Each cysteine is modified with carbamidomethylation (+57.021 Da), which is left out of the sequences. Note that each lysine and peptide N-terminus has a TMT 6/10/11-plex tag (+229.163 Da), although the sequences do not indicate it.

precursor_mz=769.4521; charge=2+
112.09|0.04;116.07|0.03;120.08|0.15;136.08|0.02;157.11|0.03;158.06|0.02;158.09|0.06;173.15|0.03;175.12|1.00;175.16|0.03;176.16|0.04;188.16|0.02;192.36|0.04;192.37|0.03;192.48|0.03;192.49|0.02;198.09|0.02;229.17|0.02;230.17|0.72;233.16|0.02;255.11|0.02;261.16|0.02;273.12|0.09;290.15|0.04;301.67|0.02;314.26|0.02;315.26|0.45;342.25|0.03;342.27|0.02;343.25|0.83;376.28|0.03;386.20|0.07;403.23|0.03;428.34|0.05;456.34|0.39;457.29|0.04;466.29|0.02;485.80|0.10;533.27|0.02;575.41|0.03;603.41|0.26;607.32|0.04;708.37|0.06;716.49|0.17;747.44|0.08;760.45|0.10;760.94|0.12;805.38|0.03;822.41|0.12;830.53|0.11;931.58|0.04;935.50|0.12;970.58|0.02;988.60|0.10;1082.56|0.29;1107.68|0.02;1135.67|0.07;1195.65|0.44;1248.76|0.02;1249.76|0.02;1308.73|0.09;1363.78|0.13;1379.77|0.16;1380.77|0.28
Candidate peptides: {"IIFINTGFLDR": 0.99}
Modified residues: only the fixed ones
Molecular formula: C70[13C]4H117N16[15N]O18
Calculated monoisotopic mass: 1536.8867 Da
Bond coverage: 10 of 10
Protein: Malate synthase G (glcB, A0ABX6NK01)
Residues: 452-462
Neutral mass: 1536.890 Da
Stretches of unproven order: none
Peak assignments:
175.12	y1
343.25	b1
230.17	cleaved tag
315.26	a1
1195.65	y10
456.34	b2
1082.56	y9
603.41	b3
716.49	b4
120.08	imm(F)
1363.78	b10
760.94	precursor-NH3^2
935.50	y8
822.41	y7
830.53	b5
988.60	b7
760.45	precursor-H2O^2
273.12	y2-NH3
386.20	y3-NH3
1135.67	b8
708.37	y6
158.09	y1-NH3
428.34	a2
931.58	b6
607.32	y5
290.15	y2
112.09	imm(R-NH3)
157.11	y1-H2O
805.38	y7-NH3
575.41	a3
403.23	y3
1107.68	a8
533.27	y4-NH3
1249.76	b9 13C
261.16	internal-IF
233.16	internal-IF-CO
1248.76	b9
970.58	b7-H2O

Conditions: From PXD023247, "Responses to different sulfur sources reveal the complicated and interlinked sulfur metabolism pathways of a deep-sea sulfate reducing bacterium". The sample derives from Oceanidesulfovibrio marinus. The sample: run type: fraction series; strain: CS1; material: cells. enzyme=trypsin. MS/MS on Q Exactive Plus, fragmentation by HCD.